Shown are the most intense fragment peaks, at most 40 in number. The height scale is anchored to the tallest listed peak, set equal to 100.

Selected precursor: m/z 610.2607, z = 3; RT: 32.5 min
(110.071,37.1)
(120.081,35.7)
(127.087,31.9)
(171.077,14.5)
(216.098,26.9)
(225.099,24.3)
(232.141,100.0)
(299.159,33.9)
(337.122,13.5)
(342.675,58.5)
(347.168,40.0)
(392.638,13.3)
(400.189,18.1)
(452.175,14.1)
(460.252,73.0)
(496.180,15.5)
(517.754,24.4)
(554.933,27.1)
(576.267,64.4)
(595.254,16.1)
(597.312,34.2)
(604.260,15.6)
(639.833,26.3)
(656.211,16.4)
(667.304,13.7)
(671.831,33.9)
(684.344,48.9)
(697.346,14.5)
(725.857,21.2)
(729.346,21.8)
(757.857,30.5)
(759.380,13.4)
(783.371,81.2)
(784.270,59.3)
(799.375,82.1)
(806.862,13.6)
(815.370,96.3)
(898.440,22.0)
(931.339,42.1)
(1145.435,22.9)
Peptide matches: {"[+57.0215]-GEDHC[+57.0215]QFVDSHLDGR": "tentative, 40%", "GEDH[+57.0215]C[+57.0215]QFVDSHLDGR": "doubtful, 30%"}
The fragments leave the site open.
Neutral mass: 1827.760 Da
Identified fragments (best match): [(232.14, "y2+"), (347.17, "y3+"), (460.25, "y4+"), (597.31, "y5+"), (299.16, "y5++"), (684.34, "y6+"), (342.68, "y6++"), (799.38, "y7+"), (400.19, "y7++"), (898.44, "y8+"), (667.30, "y11++"), (496.18, "b4+"), (656.21, "b5+"), (784.27, "b6+"), (392.64, "b6++"), (931.34, "b7+"), (1145.44, "b9+"), (216.10, "a2+"), (604.26, "parent-H2O+++"), (225.10, "SH internal"), (110.07, "imm(H)"), (120.08, "imm(F)")]

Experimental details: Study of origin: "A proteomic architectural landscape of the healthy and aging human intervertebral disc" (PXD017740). Organism(s): Homo sapiens. Experimental condition: material: intervertebral disc; extract: 4M guanidine hydrochloride extract, tryptic peptides; fraction: high pH reversed-phase fraction 2. Cleaved with trypsin. MS2 spectra: HCD, acquired on Orbitrap Fusion Lumos.